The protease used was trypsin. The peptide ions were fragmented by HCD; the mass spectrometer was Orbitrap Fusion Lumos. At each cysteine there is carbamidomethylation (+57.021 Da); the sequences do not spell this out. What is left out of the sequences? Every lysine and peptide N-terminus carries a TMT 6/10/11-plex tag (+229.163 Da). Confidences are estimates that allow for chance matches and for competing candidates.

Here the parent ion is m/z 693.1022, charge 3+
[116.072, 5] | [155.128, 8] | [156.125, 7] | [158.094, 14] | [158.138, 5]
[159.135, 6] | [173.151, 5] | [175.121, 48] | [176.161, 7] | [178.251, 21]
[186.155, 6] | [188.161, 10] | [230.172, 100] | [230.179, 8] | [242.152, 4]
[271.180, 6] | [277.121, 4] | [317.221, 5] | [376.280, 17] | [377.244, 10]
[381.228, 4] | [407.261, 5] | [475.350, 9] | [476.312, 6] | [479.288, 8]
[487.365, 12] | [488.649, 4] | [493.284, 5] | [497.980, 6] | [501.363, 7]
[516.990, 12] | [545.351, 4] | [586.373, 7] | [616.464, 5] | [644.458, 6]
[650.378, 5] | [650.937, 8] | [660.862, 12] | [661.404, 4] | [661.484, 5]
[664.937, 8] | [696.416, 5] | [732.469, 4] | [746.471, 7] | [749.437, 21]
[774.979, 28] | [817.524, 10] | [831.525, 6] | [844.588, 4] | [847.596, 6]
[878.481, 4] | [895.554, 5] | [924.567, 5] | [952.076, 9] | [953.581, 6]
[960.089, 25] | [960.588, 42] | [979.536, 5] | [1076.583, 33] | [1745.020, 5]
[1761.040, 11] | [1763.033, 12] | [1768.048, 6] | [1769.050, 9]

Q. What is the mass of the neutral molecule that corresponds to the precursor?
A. Neutral mass = 3 × (m/z − 1.00728) = 2076.285 Da.

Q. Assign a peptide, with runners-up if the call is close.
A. GKKPTEYGIQLR
ID confidence: secure, 99%

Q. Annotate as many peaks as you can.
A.
y1-NH3: 158.094
y1: 175.121
whole tag: 230.172
y2-NH3: 271.180
b3(2+): 501.363
y5: 586.373
a2: 616.464
b2: 644.458
b6(2+): 664.937
b7(2+): 746.471
y6: 749.437
b8(2+): 774.979
b9(2+): 831.525
y7: 878.481
b10(2+): 895.554
y8: 979.536
y9: 1076.583

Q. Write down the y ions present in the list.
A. y1, y5, y6, y7, y8 and y9.